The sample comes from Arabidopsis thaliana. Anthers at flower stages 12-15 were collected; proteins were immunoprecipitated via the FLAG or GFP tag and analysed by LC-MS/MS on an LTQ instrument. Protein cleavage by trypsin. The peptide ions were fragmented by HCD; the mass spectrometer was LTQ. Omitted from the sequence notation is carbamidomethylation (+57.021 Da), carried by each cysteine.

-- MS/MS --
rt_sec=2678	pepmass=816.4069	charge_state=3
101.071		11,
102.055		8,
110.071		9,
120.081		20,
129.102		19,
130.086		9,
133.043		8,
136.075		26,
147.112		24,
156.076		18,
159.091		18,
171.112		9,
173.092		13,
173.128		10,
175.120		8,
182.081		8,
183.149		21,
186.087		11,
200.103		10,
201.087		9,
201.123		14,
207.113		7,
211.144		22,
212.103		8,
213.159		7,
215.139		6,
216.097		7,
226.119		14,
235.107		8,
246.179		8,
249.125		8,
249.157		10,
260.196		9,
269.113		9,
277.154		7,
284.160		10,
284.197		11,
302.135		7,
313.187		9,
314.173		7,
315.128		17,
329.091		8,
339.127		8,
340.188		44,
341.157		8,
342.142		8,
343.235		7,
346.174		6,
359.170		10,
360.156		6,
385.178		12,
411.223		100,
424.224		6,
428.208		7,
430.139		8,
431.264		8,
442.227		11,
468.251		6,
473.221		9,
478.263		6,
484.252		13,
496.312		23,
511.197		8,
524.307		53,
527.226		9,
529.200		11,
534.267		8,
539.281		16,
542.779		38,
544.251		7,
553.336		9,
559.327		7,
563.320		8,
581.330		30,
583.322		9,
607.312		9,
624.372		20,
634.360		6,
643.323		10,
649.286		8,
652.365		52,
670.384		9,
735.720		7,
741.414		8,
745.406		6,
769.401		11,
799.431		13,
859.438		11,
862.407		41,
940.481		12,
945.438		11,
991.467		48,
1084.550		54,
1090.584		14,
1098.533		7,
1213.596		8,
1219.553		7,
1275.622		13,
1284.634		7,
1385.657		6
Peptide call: EGCTVTTLTVTAEPQNWQNAVK
Confidence: probable
Modifications: only the fixed ones
Precursor mass error: +7.8 ppm
Intensity explained: 25%
Cleavages seen: 11 of 21
Order not shown by the fragments: E1-L8, T9-V10, P14-Q15, N19-A20
Annotated peaks: {"Imm-Q": 101.071, "a_1": 102.055, "y_1-H2O": 129.102, "y_1-NH3": 130.086, "Imm-C(cam)": 133.043, "y_1": 147.112, "Imm-W": 159.091, "y_2": 246.179, "int. TAE": 302.135, "b_3-H2O": 329.091, "b_4-H2O": 430.139, "y_4": 431.264, "b_5-H2O": 529.200, "y_9-NH3 2+": 534.267, "y_9 2+": 542.779, "y_5": 559.327, "y_10 2+": 607.312, "y_6": 745.406, "y_7": 859.438, "b_8": 862.407, "b_9-H2O": 945.438, "y_9": 1084.550, "y_10": 1213.596, "y_11": 1284.634, "y_12": 1385.657}